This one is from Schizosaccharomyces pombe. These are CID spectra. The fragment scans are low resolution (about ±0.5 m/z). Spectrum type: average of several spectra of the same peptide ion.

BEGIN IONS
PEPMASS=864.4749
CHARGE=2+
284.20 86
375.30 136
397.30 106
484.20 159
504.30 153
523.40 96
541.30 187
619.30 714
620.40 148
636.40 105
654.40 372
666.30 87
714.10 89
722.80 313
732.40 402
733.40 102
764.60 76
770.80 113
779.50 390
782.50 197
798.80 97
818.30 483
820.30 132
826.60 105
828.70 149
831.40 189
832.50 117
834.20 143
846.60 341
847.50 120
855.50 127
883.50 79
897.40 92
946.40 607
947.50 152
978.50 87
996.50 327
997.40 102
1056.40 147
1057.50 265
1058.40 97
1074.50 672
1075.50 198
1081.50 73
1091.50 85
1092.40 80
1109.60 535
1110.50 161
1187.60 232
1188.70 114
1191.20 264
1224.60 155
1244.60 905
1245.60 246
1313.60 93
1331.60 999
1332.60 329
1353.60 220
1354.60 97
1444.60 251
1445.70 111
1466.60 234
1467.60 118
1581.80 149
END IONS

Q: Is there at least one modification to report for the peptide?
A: No, none to report.

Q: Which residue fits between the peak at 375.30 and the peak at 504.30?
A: Difference 129.00, in line with glutamate (E) (residue mass 129.04).

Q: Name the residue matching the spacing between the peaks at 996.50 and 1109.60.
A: The distance between the peaks is 113.10, which fits the residue mass of leucine or isoleucine (L/I), 113.08.

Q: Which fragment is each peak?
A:
375.30	y3 +LDK
504.30	y4 +E
619.30	y5 +D
732.40	y6 +I
831.40	y7 +V
946.40	y8 +D
1074.50	y9 +Q
1187.60	y10 +I
1244.60	y11 +G
1331.60	y12 +S
666.30	y12^2
1444.60	y13 +I
722.80	y13^2
779.50	y14^2 +I
284.20	b3 +AVI
397.30	b4 +I
484.20	b5 +S
541.30	b6 +G
654.40	b7 +I
782.50	b8 +Q
897.40	b9 +D
996.50	b10 +V
1109.60	b11 +I
1224.60	b12 +D
1353.60	b13 +E
1581.80	b15 +LD
1057.50	y9-NH3
1313.60	y12-H2O
523.40	b6-H2O
636.40	b7-H2O
764.60	b8-H2O
978.50	b10-H2O
1081.50	a11
855.50	prec-H2O^2
620.40	y5 isotope
733.40	y6 isotope
832.50	y7 isotope
947.50	y8 isotope
997.40	b10 isotope
1058.40	y9-NH3 isotope
1075.50	y9 isotope
1110.50	b11 isotope
1188.70	y10 isotope
1245.60	y11 isotope
1332.60	y12 isotope
1354.60	b13 isotope
1445.70	y13 isotope

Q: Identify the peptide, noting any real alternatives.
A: AVIISGIQDVIDELDK
Confidence in the match: 99%

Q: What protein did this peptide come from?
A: Translation initiation factor eIF2B subunit beta (tif222, Q9UT76), residues 171 to 186.